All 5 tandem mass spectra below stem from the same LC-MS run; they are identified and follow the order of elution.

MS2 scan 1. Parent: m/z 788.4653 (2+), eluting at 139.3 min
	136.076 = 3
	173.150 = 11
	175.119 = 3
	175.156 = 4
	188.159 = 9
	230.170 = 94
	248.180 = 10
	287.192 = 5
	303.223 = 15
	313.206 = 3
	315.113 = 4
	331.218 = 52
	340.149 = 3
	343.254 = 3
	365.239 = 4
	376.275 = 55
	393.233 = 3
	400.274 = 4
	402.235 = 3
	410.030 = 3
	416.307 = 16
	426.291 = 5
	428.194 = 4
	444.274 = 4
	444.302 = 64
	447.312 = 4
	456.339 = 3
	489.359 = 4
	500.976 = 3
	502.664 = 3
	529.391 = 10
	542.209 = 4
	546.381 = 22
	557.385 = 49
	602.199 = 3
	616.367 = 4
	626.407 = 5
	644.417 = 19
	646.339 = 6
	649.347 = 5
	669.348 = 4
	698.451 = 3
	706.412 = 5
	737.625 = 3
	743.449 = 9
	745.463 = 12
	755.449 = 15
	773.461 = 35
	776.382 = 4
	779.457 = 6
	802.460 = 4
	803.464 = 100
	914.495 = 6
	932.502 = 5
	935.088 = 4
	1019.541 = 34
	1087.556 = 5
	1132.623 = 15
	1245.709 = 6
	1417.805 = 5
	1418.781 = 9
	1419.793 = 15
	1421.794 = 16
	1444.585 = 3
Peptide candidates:
1. [TMT6plex]-TLISEPC[Carbamidomethyl]GIK[TMT6plex], near certain, 99%
Elemental formula: C64[13C]8H124N14[15N]2O20S; Share of listed intensity explained: 78%; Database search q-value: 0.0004; Taxon: Homo sapiens
Fragment matches:
	136.076 = 3 [unknown]
	173.150 = 11 [unknown]
	175.119 = 3 [unknown]
	175.156 = 4 [unknown]
	188.159 = 9 [unknown]
	230.170 = 94 [cleaved tag]
	248.180 = 10 [unknown]
	287.192 = 5 [unknown]
	303.223 = 15 [a1]
	313.206 = 3 [unknown]
	315.113 = 4 [internal PC[Carbamidomethyl]G]
	331.218 = 52 [b1]
	340.149 = 3 [unknown]
	343.254 = 3 [unknown]
	365.239 = 4 [unknown]
	376.275 = 55 [y1]
	393.233 = 3 [unknown]
	400.274 = 4 [unknown]
	402.235 = 3 [y5(2+)]
	410.030 = 3 [unknown]
	416.307 = 16 [a2]
	426.291 = 5 [b2-18]
	428.194 = 4 [internal PC[Carbamidomethyl]GI]
	444.274 = 4 [unknown]
	444.302 = 64 [b2]
	447.312 = 4 [unknown]
	456.339 = 3 [unknown]
	489.359 = 4 [y2]
	500.976 = 3 [unknown]
	502.664 = 3 [unknown]
	529.391 = 10 [a3]
	542.209 = 4 [unknown]
	546.381 = 22 [y3]
	557.385 = 49 [b3]
	602.199 = 3 [unknown]
	616.367 = 4 [unknown]
	626.407 = 5 [b4-18]
	644.417 = 19 [b4]
	646.339 = 6 [unknown]
	649.347 = 5 [unknown]
	669.348 = 4 [unknown]
	698.451 = 3 [unknown]
	706.412 = 5 [y4]
	737.625 = 3 [unknown]
	743.449 = 9 [unknown]
	745.463 = 12 [a5]
	755.449 = 15 [b5-18]
	773.461 = 35 [b5]
	776.382 = 4 [unknown]
	779.457 = 6 [precursor-18(2+)]
	802.460 = 4 [unknown]
	803.464 = 100 [y5]
	914.495 = 6 [y6-18]
	932.502 = 5 [y6]
	935.088 = 4 [unknown]
	1019.541 = 34 [y7]
	1087.556 = 5 [b8]
	1132.623 = 15 [y8]
	1245.709 = 6 [y9]
	1417.805 = 5 [unknown]
	1418.781 = 9 [unknown]
	1419.793 = 15 [unknown]
	1421.794 = 16 [unknown]
	1444.585 = 3 [unknown]

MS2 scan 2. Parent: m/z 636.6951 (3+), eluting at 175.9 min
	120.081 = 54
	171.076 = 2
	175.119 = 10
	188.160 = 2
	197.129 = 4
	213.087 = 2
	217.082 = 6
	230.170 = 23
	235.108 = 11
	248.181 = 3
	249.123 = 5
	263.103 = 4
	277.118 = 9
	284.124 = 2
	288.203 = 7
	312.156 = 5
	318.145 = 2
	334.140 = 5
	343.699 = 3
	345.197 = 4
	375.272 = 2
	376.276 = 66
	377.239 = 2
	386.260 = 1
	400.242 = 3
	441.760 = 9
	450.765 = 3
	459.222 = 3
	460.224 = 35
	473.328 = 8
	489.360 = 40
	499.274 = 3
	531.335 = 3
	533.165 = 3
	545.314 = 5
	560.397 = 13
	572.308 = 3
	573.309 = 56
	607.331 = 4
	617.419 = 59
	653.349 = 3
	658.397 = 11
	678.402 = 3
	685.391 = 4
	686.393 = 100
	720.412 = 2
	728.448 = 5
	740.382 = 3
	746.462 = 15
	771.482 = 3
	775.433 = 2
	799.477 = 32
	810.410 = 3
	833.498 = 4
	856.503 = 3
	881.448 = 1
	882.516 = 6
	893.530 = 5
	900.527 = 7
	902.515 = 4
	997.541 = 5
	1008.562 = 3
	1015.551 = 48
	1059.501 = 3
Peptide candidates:
1. [TMT6plex]-DDLLLTDFEGALK[TMT6plex], near certain, 99%
Elemental formula: C81[13C]8H144N16[15N]2O27; Share of listed intensity explained: 84%; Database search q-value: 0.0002; Taxon: Homo sapiens
Fragment matches:
	120.081 = 54 [imm F]
	171.076 = 2 [unknown]
	175.119 = 10 [unknown]
	188.160 = 2 [unknown]
	197.129 = 4 [unknown]
	213.087 = 2 [unknown]
	217.082 = 6 [internal TD]
	230.170 = 23 [cleaved tag]
	235.108 = 11 [internal DF-28]
	248.181 = 3 [unknown]
	249.123 = 5 [internal FE-28]
	263.103 = 4 [internal DF]
	277.118 = 9 [internal FE]
	284.124 = 2 [unknown]
	288.203 = 7 [unknown]
	312.156 = 5 [unknown]
	318.145 = 2 [unknown]
	334.140 = 5 [internal FEG]
	343.699 = 3 [unknown]
	345.197 = 4 [b1]
	375.272 = 2 [unknown]
	376.276 = 66 [y1]
	377.239 = 2 [unknown]
	386.260 = 1 [unknown]
	400.242 = 3 [unknown]
	441.760 = 9 [unknown]
	450.765 = 3 [unknown]
	459.222 = 3 [unknown]
	460.224 = 35 [b2]
	473.328 = 8 [unknown]
	489.360 = 40 [y2]
	499.274 = 3 [unknown]
	531.335 = 3 [unknown]
	533.165 = 3 [unknown]
	545.314 = 5 [a3]
	560.397 = 13 [y3]
	572.308 = 3 [unknown]
	573.309 = 56 [b3]
	607.331 = 4 [unknown]
	617.419 = 59 [y4]
	653.349 = 3 [unknown]
	658.397 = 11 [a4]
	678.402 = 3 [unknown]
	685.391 = 4 [unknown]
	686.393 = 100 [b4]
	720.412 = 2 [unknown]
	728.448 = 5 [y5-18]
	740.382 = 3 [unknown]
	746.462 = 15 [y5]
	771.482 = 3 [a5]
	775.433 = 2 [unknown]
	799.477 = 32 [b5]
	810.410 = 3 [unknown]
	833.498 = 4 [unknown]
	856.503 = 3 [unknown]
	881.448 = 1 [unknown]
	882.516 = 6 [b6-18]
	893.530 = 5 [y6]
	900.527 = 7 [b6]
	902.515 = 4 [unknown]
	997.541 = 5 [b7-18]
	1008.562 = 3 [y7]
	1015.551 = 48 [b7]
	1059.501 = 3 [unknown]

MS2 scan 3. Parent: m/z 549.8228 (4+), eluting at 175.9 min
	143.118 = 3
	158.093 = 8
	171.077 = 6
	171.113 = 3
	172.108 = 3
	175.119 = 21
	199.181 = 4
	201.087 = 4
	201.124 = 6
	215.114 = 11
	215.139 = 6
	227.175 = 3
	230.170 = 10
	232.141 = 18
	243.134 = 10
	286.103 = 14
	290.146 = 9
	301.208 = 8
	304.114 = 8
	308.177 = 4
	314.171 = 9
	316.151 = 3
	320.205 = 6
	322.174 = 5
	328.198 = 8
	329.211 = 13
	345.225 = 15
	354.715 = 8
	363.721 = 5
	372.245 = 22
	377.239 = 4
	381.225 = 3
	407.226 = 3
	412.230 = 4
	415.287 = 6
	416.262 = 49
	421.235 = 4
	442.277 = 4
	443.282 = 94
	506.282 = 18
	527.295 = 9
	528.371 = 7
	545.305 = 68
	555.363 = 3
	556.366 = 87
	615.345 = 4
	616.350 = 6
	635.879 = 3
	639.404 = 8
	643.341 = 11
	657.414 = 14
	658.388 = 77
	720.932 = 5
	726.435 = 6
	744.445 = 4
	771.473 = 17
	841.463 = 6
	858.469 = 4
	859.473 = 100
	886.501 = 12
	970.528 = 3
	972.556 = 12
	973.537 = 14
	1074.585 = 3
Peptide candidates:
1. [TMT6plex]-FEHIGIGLLSLLLRDDR, very likely, 90%
Elemental formula: C97[13C]4H167N26[15N]O27; Share of listed intensity explained: 11%; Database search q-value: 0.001; Taxon: Homo sapiens
Fragment matches:
	143.118 = 3 [unknown]
	158.093 = 8 [y1-17]
	171.077 = 6 [unknown]
	171.113 = 3 [unknown]
	172.108 = 3 [unknown]
	175.119 = 21 [y1]
	199.181 = 4 [unknown]
	201.087 = 4 [unknown]
	201.124 = 6 [unknown]
	215.114 = 11 [unknown]
	215.139 = 6 [unknown]
	227.175 = 3 [unknown]
	230.170 = 10 [cleaved tag]
	232.141 = 18 [unknown]
	243.134 = 10 [unknown]
	286.103 = 14 [unknown]
	290.146 = 9 [y2]
	301.208 = 8 [unknown]
	304.114 = 8 [unknown]
	308.177 = 4 [unknown]
	314.171 = 9 [unknown]
	316.151 = 3 [unknown]
	320.205 = 6 [unknown]
	322.174 = 5 [b3(2+)]
	328.198 = 8 [unknown]
	329.211 = 13 [unknown]
	345.225 = 15 [unknown]
	354.715 = 8 [unknown]
	363.721 = 5 [unknown]
	372.245 = 22 [unknown]
	377.239 = 4 [b1]
	381.225 = 3 [unknown]
	407.226 = 3 [b5(2+)]
	412.230 = 4 [unknown]
	415.287 = 6 [unknown]
	416.262 = 49 [unknown]
	421.235 = 4 [unknown]
	442.277 = 4 [unknown]
	443.282 = 94 [unknown]
	506.282 = 18 [b2]
	527.295 = 9 [unknown]
	528.371 = 7 [unknown]
	545.305 = 68 [unknown]
	555.363 = 3 [unknown]
	556.366 = 87 [unknown]
	615.345 = 4 [a3]
	616.350 = 6 [unknown]
	635.879 = 3 [y11(2+)]
	639.404 = 8 [unknown]
	643.341 = 11 [b3]
	657.414 = 14 [unknown]
	658.388 = 77 [unknown]
	720.932 = 5 [y13(2+)]
	726.435 = 6 [unknown]
	744.445 = 4 [unknown]
	771.473 = 17 [unknown]
	841.463 = 6 [unknown]
	858.469 = 4 [unknown]
	859.473 = 100 [unknown]
	886.501 = 12 [unknown]
	970.528 = 3 [y8-17]
	972.556 = 12 [unknown]
	973.537 = 14 [unknown]
	1074.585 = 3 [unknown]

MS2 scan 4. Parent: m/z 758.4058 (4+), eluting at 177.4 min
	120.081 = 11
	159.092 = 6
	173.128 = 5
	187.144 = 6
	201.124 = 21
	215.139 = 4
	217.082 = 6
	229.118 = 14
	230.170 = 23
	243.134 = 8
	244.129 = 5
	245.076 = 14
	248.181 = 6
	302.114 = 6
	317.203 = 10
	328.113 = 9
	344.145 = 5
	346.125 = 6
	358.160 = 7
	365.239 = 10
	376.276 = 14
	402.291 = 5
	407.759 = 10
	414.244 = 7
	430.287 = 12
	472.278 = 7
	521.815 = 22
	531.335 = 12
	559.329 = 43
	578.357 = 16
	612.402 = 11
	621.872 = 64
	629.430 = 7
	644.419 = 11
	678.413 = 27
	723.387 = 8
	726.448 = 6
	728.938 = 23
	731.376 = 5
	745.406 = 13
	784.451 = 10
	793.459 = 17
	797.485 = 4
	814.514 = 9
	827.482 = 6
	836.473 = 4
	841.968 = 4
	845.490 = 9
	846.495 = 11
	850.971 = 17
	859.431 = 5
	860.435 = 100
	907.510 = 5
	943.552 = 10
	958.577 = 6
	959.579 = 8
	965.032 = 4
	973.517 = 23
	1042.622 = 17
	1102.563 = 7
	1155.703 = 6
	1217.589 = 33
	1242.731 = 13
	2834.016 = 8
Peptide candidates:
1. [TMT6plex]-SIEWDLEDLDETISIVEANPRK[TMT6plex], near certain, 99%
Elemental formula: C128[13C]8H218N30[15N]2O45; Share of listed intensity explained: 86%; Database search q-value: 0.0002; Taxon: Homo sapiens
Fragment matches:
	120.081 = 11 [unknown]
	159.092 = 6 [imm W]
	173.128 = 5 [internal IS-28]
	187.144 = 6 [internal TI-28]
	201.124 = 21 [internal IS]
	215.139 = 4 [internal TI]
	217.082 = 6 [internal ED-28]
	229.118 = 14 [internal DL]
	230.170 = 23 [cleaved tag]
	243.134 = 8 [internal IE]
	244.129 = 5 [unknown]
	245.076 = 14 [internal ED]
	248.181 = 6 [unknown]
	302.114 = 6 [internal WD]
	317.203 = 10 [b1]
	328.113 = 9 [internal DET-18]
	344.145 = 5 [internal DLD]
	346.125 = 6 [internal DET]
	358.160 = 7 [internal DLE]
	365.239 = 10 [unknown]
	376.276 = 14 [y1]
	402.291 = 5 [a2]
	407.759 = 10 [y5(2+)]
	414.244 = 7 [unknown]
	430.287 = 12 [b2]
	472.278 = 7 [y6(2+)]
	521.815 = 22 [y7(2+)]
	531.335 = 12 [a3]
	559.329 = 43 [b3]
	578.357 = 16 [y8(2+)]
	612.402 = 11 [y3-17]
	621.872 = 64 [y9(2+)]
	629.430 = 7 [y3]
	644.419 = 11 [unknown]
	678.413 = 27 [y10(2+)]
	723.387 = 8 [unknown]
	726.448 = 6 [y4-17]
	728.938 = 23 [y11(2+)]
	731.376 = 5 [unknown]
	745.406 = 13 [b4]
	784.451 = 10 [y12-18(2+)]
	793.459 = 17 [y12(2+)]
	797.485 = 4 [y5-17]
	814.514 = 9 [y5]
	827.482 = 6 [unknown]
	836.473 = 4 [unknown]
	841.968 = 4 [y13-18(2+)]
	845.490 = 9 [unknown]
	846.495 = 11 [unknown]
	850.971 = 17 [y13(2+)]
	859.431 = 5 [unknown]
	860.435 = 100 [b5]
	907.510 = 5 [y14(2+)]
	943.552 = 10 [y6]
	958.577 = 6 [unknown]
	959.579 = 8 [unknown]
	965.032 = 4 [y15(2+)]
	973.517 = 23 [b6]
	1042.622 = 17 [y7]
	1102.563 = 7 [b7]
	1155.703 = 6 [y8]
	1217.589 = 33 [b8]
	1242.731 = 13 [y9]
	2834.016 = 8 [unknown]

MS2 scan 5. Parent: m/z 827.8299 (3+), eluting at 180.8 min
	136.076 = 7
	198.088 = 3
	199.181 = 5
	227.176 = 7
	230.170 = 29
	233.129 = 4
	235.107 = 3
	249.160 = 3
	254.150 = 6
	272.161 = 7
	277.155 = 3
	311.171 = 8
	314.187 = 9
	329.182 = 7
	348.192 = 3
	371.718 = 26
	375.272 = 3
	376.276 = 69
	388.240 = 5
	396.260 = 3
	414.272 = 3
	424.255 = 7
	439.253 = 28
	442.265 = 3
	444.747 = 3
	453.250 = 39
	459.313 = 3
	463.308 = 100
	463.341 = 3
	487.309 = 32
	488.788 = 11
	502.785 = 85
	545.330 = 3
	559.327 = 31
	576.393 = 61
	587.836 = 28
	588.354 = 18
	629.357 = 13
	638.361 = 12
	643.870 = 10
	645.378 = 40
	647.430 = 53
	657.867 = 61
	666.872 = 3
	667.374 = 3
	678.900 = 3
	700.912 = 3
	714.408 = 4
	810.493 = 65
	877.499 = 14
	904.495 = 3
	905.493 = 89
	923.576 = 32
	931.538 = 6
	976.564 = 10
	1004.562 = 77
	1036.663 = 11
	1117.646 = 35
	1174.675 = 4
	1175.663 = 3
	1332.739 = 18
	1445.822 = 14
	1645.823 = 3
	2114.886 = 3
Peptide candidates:
1. [TMT6plex]-TGVTGPYVLGTGLILYALSK[TMT6plex], near certain, 99%
Elemental formula: C111[13C]8H195N23[15N]2O31; Share of listed intensity explained: 66%; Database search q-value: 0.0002; Taxon: Homo sapiens
Fragment matches:
	136.076 = 7 [imm Y]
	198.088 = 3 [unknown]
	199.181 = 5 [internal LI-28]
	227.176 = 7 [internal LI]
	230.170 = 29 [cleaved tag]
	233.129 = 4 [unknown]
	235.107 = 3 [internal YA]
	249.160 = 3 [internal LY-28]
	254.150 = 6 [internal LGT-18]
	272.161 = 7 [internal LGT]
	277.155 = 3 [internal LY]
	311.171 = 8 [unknown]
	314.187 = 9 [unknown]
	329.182 = 7 [internal LGTG]
	348.192 = 3 [internal LYA]
	371.718 = 26 [unknown]
	375.272 = 3 [unknown]
	376.276 = 69 [y1]
	388.240 = 5 [b2]
	396.260 = 3 [unknown]
	414.272 = 3 [unknown]
	424.255 = 7 [unknown]
	439.253 = 28 [unknown]
	442.265 = 3 [unknown]
	444.747 = 3 [unknown]
	453.250 = 39 [unknown]
	459.313 = 3 [a3]
	463.308 = 100 [y2]
	463.341 = 3 [unknown]
	487.309 = 32 [b3]
	488.788 = 11 [unknown]
	502.785 = 85 [unknown]
	545.330 = 3 [unknown]
	559.327 = 31 [unknown]
	576.393 = 61 [y3]
	587.836 = 28 [unknown]
	588.354 = 18 [b4]
	629.357 = 13 [unknown]
	638.361 = 12 [unknown]
	643.870 = 10 [unknown]
	645.378 = 40 [b5]
	647.430 = 53 [y4]
	657.867 = 61 [unknown]
	666.872 = 3 [unknown]
	667.374 = 3 [unknown]
	678.900 = 3 [unknown]
	700.912 = 3 [unknown]
	714.408 = 4 [unknown]
	810.493 = 65 [y5]
	877.499 = 14 [a7]
	904.495 = 3 [unknown]
	905.493 = 89 [b7]
	923.576 = 32 [y6]
	931.538 = 6 [unknown]
	976.564 = 10 [a8]
	1004.562 = 77 [b8]
	1036.663 = 11 [y7]
	1117.646 = 35 [b9]
	1174.675 = 4 [b10]
	1175.663 = 3 [unknown]
	1332.739 = 18 [b12]
	1445.822 = 14 [b13]
	1645.823 = 3 [unknown]
	2114.886 = 3 [unknown]

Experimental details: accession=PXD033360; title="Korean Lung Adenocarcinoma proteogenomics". Sample: Homo sapiens. Digestion was done with trypsin. Peptides were fragmented with HCD and the spectra were recorded on Q Exactive.